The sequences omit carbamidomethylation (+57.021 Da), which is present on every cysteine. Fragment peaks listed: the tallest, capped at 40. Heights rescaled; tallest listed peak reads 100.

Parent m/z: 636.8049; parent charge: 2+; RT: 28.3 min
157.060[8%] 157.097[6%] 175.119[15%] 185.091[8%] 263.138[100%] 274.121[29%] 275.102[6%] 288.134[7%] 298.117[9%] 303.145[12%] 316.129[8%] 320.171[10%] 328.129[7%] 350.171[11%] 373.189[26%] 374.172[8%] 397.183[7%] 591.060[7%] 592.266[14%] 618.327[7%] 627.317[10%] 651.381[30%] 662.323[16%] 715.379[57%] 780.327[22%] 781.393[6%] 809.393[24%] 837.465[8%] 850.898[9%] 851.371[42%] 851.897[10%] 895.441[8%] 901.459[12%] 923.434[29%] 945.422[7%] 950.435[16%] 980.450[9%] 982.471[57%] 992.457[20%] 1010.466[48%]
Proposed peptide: YRPSSAFNSPF
Est. probability: 99%
Theoretical neutral mass: 1271.5935 Da
Precursor mass error: +1.4 ppm
Share of listed intensity explained: 46%
Bonds covered: 5 of 10
Residues whose order the peaks leave open: Y1-R2, P3-A6, P10-F11
Ions assigned:
| m/z | ion |
|---|---|
| 263.138 | y2 |
| 982.471 | a9 |
| 1010.466 | b9 |
| 923.434 | b8 |
| 809.393 | b7 |
| 992.457 | b9-H2O |
| 662.323 | b6 |
| 303.145 | b2-NH3 |
| 350.171 | y3 |
| 320.171 | b2 |
| 895.441 | a8 |
| 781.393 | a7 |

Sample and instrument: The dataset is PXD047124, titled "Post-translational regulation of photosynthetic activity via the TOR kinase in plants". The material is from Nicotiana benthamiana. Recorded for this sample: material: leaf; treatment: AZD-8055 (TOR inhibitor); dose: 10 µM. The proteins had been digested by trypsin. Mass spectrometer: Q Exactive. Fragmentation method: HCD.